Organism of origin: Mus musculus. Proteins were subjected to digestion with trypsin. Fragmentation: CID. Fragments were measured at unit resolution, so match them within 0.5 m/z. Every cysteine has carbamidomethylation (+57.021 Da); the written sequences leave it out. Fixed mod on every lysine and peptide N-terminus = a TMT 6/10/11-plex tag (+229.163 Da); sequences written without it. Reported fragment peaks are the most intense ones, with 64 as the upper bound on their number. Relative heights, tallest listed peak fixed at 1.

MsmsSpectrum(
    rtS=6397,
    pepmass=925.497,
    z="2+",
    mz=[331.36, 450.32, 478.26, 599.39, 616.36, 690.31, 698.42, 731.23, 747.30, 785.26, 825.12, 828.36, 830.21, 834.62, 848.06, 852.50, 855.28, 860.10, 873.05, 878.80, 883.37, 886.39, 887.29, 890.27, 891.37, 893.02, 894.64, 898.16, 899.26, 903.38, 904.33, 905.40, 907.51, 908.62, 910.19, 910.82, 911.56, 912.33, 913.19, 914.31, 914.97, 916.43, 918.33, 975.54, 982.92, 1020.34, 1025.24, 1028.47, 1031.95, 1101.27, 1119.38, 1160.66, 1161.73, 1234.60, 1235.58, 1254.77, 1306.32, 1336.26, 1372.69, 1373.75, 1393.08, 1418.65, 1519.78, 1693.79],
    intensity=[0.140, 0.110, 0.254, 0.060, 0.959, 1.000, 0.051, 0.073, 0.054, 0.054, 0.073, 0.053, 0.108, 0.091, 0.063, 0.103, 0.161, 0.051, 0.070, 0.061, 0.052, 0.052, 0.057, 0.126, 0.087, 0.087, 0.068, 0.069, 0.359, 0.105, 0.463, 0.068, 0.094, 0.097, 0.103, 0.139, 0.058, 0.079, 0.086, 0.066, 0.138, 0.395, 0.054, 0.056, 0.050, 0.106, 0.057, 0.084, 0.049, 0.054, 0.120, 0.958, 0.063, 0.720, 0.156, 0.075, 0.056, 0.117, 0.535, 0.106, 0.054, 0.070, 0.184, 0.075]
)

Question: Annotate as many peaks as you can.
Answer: y6 = 616.36; y12 = 1160.66; y14 +PD = 1372.69; y15 +F = 1519.78; b1 +T = 331.36; b2 +F = 478.26; b4 +PD = 690.31; b5 +G = 747.30; b10 = 1234.60; b12 +AI = 1418.65; y6-NH3 = 599.39; y9-H2O = 911.56; b7-H2O = 903.38; a2 = 450.32; prec-H2O++ = 916.43; y12 isotope = 1161.73; b10 isotope = 1235.58; y14 isotope = 1373.75

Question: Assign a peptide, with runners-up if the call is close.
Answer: TFPDGSSVVDAIGISR 0.99

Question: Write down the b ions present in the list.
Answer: b1, b2, b4, b5, b10 and b12.

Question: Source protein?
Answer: LON peptidase N-terminal domain and ring finger 2 (Lonrf2, F6ZE64), residues 601 to 616.

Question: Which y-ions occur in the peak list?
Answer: y6, y12, y14 and y15.